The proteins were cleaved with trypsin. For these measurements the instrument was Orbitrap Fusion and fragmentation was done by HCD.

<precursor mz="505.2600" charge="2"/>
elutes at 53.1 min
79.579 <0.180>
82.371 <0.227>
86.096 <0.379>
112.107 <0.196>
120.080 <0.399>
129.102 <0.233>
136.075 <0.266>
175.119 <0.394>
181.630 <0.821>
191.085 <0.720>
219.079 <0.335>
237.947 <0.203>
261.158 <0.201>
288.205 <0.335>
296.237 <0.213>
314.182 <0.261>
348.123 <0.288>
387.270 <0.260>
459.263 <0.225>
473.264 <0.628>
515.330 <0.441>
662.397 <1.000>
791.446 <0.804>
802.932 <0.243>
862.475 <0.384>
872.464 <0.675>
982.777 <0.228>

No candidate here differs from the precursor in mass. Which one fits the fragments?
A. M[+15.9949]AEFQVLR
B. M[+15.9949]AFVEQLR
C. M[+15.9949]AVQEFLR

It is A, M[+15.9949]AEFQVLR.

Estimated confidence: 99%
Peak assignments:
y1: 175.119
y2: 288.205
y3: 387.270
y4: 515.330
y5: 662.397
y6: 791.446
y7: 862.475
b2: 219.079
b3: 348.123
a2: 191.085
prec-CH4SO++: 473.264
L/I immonium: 86.096
F immonium: 120.080